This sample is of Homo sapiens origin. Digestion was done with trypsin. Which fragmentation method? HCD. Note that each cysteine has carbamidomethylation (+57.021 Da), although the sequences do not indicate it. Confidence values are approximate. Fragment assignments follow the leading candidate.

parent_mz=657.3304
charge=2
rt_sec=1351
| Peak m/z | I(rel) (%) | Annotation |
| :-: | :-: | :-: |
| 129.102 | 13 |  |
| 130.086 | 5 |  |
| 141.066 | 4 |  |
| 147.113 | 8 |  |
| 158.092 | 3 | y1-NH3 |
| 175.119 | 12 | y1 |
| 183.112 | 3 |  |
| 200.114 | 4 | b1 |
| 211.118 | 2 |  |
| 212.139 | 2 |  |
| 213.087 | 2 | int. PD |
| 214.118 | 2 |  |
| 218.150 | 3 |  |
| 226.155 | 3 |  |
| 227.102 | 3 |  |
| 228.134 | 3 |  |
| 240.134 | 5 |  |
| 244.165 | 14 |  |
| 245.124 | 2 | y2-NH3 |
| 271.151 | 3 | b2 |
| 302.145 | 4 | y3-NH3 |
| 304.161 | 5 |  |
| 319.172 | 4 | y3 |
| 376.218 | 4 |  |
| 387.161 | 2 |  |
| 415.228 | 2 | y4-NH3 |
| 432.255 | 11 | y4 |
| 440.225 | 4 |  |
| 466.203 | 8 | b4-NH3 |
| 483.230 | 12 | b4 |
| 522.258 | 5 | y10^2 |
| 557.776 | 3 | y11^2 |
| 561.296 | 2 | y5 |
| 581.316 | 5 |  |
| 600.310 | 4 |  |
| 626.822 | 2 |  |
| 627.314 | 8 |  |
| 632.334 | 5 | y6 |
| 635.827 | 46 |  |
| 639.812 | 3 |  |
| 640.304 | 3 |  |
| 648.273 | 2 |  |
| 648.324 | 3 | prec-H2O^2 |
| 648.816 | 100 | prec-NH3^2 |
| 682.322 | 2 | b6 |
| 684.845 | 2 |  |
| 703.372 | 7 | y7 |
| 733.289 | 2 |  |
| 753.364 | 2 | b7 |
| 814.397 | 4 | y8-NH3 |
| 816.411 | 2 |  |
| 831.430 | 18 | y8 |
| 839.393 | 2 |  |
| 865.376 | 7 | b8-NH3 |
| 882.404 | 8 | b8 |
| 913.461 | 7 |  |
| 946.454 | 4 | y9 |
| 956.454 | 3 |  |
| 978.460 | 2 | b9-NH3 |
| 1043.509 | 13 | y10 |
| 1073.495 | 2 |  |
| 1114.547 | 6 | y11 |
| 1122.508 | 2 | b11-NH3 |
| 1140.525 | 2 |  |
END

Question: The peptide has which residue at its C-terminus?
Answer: Arginine, R.

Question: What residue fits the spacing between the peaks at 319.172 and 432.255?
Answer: Spacing 113.083 -> leucine or isoleucine (L/I), residue mass 113.084.

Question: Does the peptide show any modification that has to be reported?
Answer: Yes. To be listed: carbamylation on the N-terminus.

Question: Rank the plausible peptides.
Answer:
  [Carbamyl]-RAPDQAAEIGSR (prob. 99%)

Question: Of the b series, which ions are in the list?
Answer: b1, b2, b4, b6, b7 and b8.

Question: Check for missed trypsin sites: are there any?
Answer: Count: 1. Location: after R1.

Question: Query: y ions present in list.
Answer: y1, y3, y4, y5, y6, y7, y8, y9, y10 and y11.

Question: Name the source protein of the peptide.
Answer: Mitochondrial import inner membrane translocase subunit TIM50 (TIMM50, Q3ZCQ8), residues 32 to 43.